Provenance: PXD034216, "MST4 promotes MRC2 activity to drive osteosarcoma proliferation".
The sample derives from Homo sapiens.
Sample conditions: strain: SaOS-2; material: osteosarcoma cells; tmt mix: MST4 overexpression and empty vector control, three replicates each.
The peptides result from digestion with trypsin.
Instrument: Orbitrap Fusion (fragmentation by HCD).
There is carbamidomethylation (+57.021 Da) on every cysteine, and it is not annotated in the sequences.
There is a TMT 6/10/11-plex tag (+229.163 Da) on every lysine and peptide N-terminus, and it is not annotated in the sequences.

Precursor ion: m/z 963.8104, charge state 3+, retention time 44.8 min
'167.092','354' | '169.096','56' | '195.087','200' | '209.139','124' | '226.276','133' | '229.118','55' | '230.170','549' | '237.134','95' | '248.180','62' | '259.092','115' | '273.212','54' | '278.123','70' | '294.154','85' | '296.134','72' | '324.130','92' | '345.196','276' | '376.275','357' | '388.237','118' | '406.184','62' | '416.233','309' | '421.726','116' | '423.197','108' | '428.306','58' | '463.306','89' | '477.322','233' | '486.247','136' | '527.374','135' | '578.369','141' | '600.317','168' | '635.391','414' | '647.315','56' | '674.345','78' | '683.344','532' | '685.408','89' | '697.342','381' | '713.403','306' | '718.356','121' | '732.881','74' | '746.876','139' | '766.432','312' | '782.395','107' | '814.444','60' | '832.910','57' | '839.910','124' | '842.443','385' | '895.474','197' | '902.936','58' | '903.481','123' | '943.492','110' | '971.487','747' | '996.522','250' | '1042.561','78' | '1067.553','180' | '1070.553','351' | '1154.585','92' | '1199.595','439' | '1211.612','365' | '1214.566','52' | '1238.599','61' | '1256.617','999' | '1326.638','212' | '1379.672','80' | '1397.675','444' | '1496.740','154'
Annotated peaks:
b10 1256.617
b7 971.487
cleaved tag 230.170
y12 1397.675
b9 1199.595
y4 635.391
b6 842.443
b11(2+) 697.342
y10 1211.612
y1 376.275
internal GH-CO 167.092
b8 1070.553
y5 766.432
b2 416.233
b5 713.403
b1 345.196
y7 996.522
y2 477.322
y11 1326.638
internal GH 195.087
y6 895.474
y8 1067.553
b4 600.317
y13 1496.740
y3 578.369
b12(2+) 746.876
internal HV-CO 209.139
b14(2+) 839.910
a2 388.237
internal EE 259.092
a7 943.492
internal VEGH 423.197
b13(2+) 782.395
internal HV 237.134
internal EGH 324.130
y9 1154.585
a5 685.408
internal GHV 294.154
y12-H2O 1379.672
a8 1042.561
b10-H2O 1238.599
a6 814.444
b16-H2O(2+) 902.936
internal AP 169.096
internal EV 229.118
Putative peptide: DAPSLEEVEGHVADGSATEMGTTK
Estimated confidence: high
Theoretical neutral mass: 2888.4115 Da; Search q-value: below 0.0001; From protein: Condensin complex subunit 2 (NCAPH, Q15003); Position in protein: 186-209